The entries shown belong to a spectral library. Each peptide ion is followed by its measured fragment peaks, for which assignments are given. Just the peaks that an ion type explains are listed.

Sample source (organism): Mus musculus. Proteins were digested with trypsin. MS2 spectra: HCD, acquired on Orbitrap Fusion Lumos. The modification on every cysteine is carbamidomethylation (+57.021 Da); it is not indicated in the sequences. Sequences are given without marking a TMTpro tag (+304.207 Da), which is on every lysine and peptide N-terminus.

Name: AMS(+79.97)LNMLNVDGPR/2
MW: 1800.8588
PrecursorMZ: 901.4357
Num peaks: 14
175.119 110 y1
255.145 45 y2-NH3
272.172 35 y2
305.214 192 whole tag
312.166 78 y3-NH3
329.193 999 y3
348.256 57 a1
376.251 139 b1
427.193 28 y4-NH3
507.292 47 b2
576.313 55 b3-H3PO4
803.439 59 b5-H3PO4
852.447 87 prec-H3PO4++
934.481 32 b6-H3PO4
Estimated probability: 0.99

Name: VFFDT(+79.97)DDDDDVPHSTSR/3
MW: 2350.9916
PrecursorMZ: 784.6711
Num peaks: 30
110.071 66 H immonium
120.081 155 F immonium
175.119 88 y1
207.124 37 internal-PH-CO
231.061 52 internal-DD
235.119 167 internal-PH
285.143 38 y5-H2O++
294.148 183 y5++
305.214 129 whole tag
333.669 97 y6-H2O++
342.675 278 y6++
346.088 62 internal-DDD
363.198 54 y3
376.288 102 a1
404.283 331 b1
450.231 311 y4
551.351 400 b2
587.289 182 y5
666.332 49 y6-H2O
667.317 55 y6-NH3
670.424 76 a3
684.342 999 y6
698.419 270 b3
813.445 179 b4
896.483 70 b5-H3PO4
898.437 65 y8
1011.511 49 b6-H3PO4
1013.462 73 y9
1128.490 40 y10
1471.616 108 b10-H3PO4
Estimated probability: 0.99

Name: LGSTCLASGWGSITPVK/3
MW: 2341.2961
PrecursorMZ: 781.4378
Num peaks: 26
159.092 601 W immonium
169.133 112 internal-PV-CO
197.128 75 internal-PV
201.123 81 internal-SI
215.139 76 internal-IT
244.108 124 internal-GW
305.214 558 whole tag
324.224 153 y3++
390.303 88 a1
418.298 430 b1
451.319 981 y1
475.320 97 b2
550.387 189 y2
562.351 146 b3
645.388 87 b4-H2O
647.440 999 y3
663.398 169 b4
748.487 428 y4
795.434 94 a5
823.428 522 b5
908.517 97 a6
936.512 294 b6
1007.548 286 b7
1094.579 171 b8
1133.590 111 b9-H2O
1151.601 230 b9
Estimated probability: 0.99

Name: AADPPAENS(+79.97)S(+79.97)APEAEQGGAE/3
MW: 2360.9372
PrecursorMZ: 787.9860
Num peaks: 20
148.060 207 y1
186.087 69 internal-GGA
201.087 57 y2-H2O
219.097 113 y2
258.108 53 y3-H2O
298.140 164 internal-PAE
305.214 75 whole tag
333.140 32 y4
376.251 78 b1
395.192 55 internal-PPAE
427.182 84 internal-PEAE
443.188 54 y5-H2O
447.288 91 b2
509.235 44 internal-PPAEN
555.241 45 internal-PEAEQ
562.315 999 b3
659.368 144 b4
827.457 83 b6
956.499 64 b7
1070.542 30 b8
Estimated probability: 0.99